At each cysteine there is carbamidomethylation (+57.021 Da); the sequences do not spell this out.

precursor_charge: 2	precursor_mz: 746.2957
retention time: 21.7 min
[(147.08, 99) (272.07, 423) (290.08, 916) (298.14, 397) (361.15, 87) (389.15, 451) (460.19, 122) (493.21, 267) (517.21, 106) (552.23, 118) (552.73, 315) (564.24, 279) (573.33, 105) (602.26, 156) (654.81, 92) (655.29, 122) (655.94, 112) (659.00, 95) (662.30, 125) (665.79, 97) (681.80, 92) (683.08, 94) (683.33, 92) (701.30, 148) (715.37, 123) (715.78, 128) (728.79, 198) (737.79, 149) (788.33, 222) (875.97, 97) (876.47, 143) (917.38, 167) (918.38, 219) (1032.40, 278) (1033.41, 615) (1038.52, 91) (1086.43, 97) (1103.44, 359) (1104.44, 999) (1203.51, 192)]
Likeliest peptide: (fo)-TCVADESHAGCEK
Chance of being right: 90%
Monoisotopic mass: 1490.5766 Da; Mass error: +0.2 ppm; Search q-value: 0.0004; Source protein: Albumin (ALB, P02769); Location: 76-88; Species: Bos taurus; Observed mass: 1490.577 Da; Stretches of unproven order: T1-C2, G10-K13
Peaks accounted for:
b2-H2O: 272.07
b2: 290.08
a3: 361.15
b3: 389.15
b4: 460.19
y4: 493.21
y10 2+: 552.23
y5: 564.24
y6: 701.30
y7: 788.33
y8: 917.38
y9: 1032.40
y10: 1103.44

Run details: The sample material stems from Mus musculus. Experimental condition: material: keratinocytes; genotype: Cre-inducible TurboID-MAP3K1 transgenic. Digestion was done with trypsin. Instrument: Orbitrap Eclipse (fragmentation by HCD).